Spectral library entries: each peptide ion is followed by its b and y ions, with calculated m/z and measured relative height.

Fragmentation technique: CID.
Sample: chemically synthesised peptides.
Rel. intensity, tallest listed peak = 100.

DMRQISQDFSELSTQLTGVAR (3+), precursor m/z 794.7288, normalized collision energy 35
246.1561 [11] [y2]
247.0747 [1] [b2]
252.1505 [1] [y5^2]
266.1208 [1] [b4^2]
345.2245 [6] [y3]
366.1789 [1] [b6^2]
372.7218 [1] [y7^2]
402.2459 [39] [y4]
403.1758 [6] [b3]
423.2456 [1] [y8^2]
430.2082 [1] [b7^2]
466.7616 [1] [y9^2]
503.2936 [34] [y5]
523.3036 [2] [y10^2]
531.2344 [1] [b4]
561.2559 [4] [b9^2]
587.8250 [2] [y11^2]
616.3777 [24] [y6]
631.3409 [2] [y12^2]
644.3185 [6] [b5]
669.2932 [19] [b11^2]
725.8352 [24] [b12^2]
731.3505 [6] [b6]
744.4363 [20] [y7]
762.3887 [10] [y14^2]
769.3512 [21] [b13^2]
819.8751 [4] [b14^2]
826.4179 [3] [y15^2]
845.4839 [15] [y8]
859.4091 [6] [b7]
869.9340 [6] [y16^2]
883.9044 [15] [b15^2]
926.4760 [5] [y17^2]
932.5160 [26] [y9]
940.4464 [51] [b16^2]
974.4360 [4] [b8]
990.9702 [94] [b17^2]
1019.4810 [16] [b18^2]
1045.6000 [5] [y10]
1069.0151 [100] [b19^2]
1104.5337 [29] [b20^2]
1121.5044 [4] [b9]
1134.0760 [1] [y20^2]
1174.6426 [1] [y11]
1208.5365 [2] [b10]
1261.6747 [1] [y12]
1337.5791 [4] [b11]
1450.6631 [3] [b12]
1523.7700 [1] [y14]
1537.6952 [1] [b13]
1638.7428 [1] [b14]
1651.8286 [1] [y15]

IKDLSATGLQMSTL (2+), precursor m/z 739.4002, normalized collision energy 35
233.1496 [13] [y2]
242.1863 [8] [b2]
320.1816 [10] [y3]
357.2133 [10] [b3]
365.2107 [3] [b7^2]
450.2635 [1] [b9^2]
451.2221 [24] [y4]
470.2973 [25] [b4]
514.2928 [7] [b10^2]
557.3293 [37] [b5]
579.2807 [62] [y5]
623.3290 [14] [b12^2]
628.3665 [76] [b6]
673.8528 [41] [b13^2]
682.8582 [17] [y13^2]
692.3647 [12] [y6]
729.4141 [94] [b7]
749.3862 [5] [y7]
786.4356 [23] [b8]
850.4339 [79] [y8]
899.5197 [100] [b9]
921.4710 [43] [y9]
1008.5031 [46] [y10]
1027.5782 [74] [b10]
1121.5870 [8] [y11]
1158.6188 [71] [b11]
1236.6140 [19] [y12]
1245.6508 [39] [b12]
1346.6985 [3] [b13]
1364.7090 [2] [y13]

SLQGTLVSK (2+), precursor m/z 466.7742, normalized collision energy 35
147.1128 [1] [y1]
201.1234 [33] [b2]
234.1448 [13] [y2]
274.1761 [1] [y5^2]
329.1819 [14] [b3]
333.2133 [5] [y3]
366.7162 [80] [y7^2]
386.2034 [2] [b4]
423.2582 [3] [y8^2]
446.2973 [5] [y4]
487.2511 [2] [b5]
547.3450 [4] [y5]
600.3351 [2] [b6]
604.3665 [78] [y6]
699.4036 [6] [b7]
732.4250 [100] [y7]
786.4356 [3] [b8]
845.5091 [1] [y8]

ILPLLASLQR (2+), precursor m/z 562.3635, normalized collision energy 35
175.1190 [1] [y1]
227.1754 [4] [b2]
287.6690 [1] [y5^2]
303.1775 [3] [y2]
324.2282 [1] [b3]
344.2110 [1] [y6^2]
416.2616 [2] [y3]
437.3122 [1] [b4]
449.2794 [100] [y8^2]
503.2936 [8] [y4]
505.8215 [1] [y9^2]
550.3963 [6] [b5]
574.3307 [8] [y5]
621.4334 [7] [b6]
687.4148 [4] [y6]
708.4655 [2] [b7]
800.4988 [1] [y7]
821.5495 [2] [b8]
897.5516 [19] [y8]
949.6081 [2] [b9]
1010.6357 [1] [y9]

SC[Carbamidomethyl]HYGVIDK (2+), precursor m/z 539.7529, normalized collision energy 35
248.0699 [11] [b2]
262.1397 [14] [y2]
266.1605 [1] [y5^2]
274.5997 [1] [b4^2]
303.1105 [1] [b5^2]
375.2238 [12] [y3]
385.1289 [16] [b3]
409.1867 [1] [b7^2]
416.2216 [100] [y7^2]
466.7002 [2] [b8^2]
474.2922 [3] [y4]
496.2369 [17] [y8^2]
531.3137 [36] [y5]
548.1922 [7] [b4]
605.2137 [4] [b5]
694.3770 [54] [y6]
704.2820 [23] [b6]
817.3661 [23] [b7]
831.4359 [74] [y7]
932.3931 [22] [b8]
991.4666 [1] [y8]

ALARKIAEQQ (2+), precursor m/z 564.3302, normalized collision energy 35
185.1284 [15] [b2]
256.1656 [6] [b3]
275.1350 [12] [y2]
327.2265 [2] [b6^2]
404.1776 [6] [y3]
412.2667 [19] [b4]
427.2664 [13] [b8^2]
436.7511 [11] [y7^2]
472.2696 [13] [y8^2]
475.2147 [7] [y4]
491.2956 [100] [b9^2]
528.8116 [8] [y9^2]
540.3616 [33] [b5]
588.2988 [4] [y5]
653.4457 [69] [b6]
716.3937 [6] [y6]
724.4828 [49] [b7]
853.5254 [54] [b8]
872.4948 [2] [y7]
943.5320 [7] [y8]
981.5840 [21] [b9]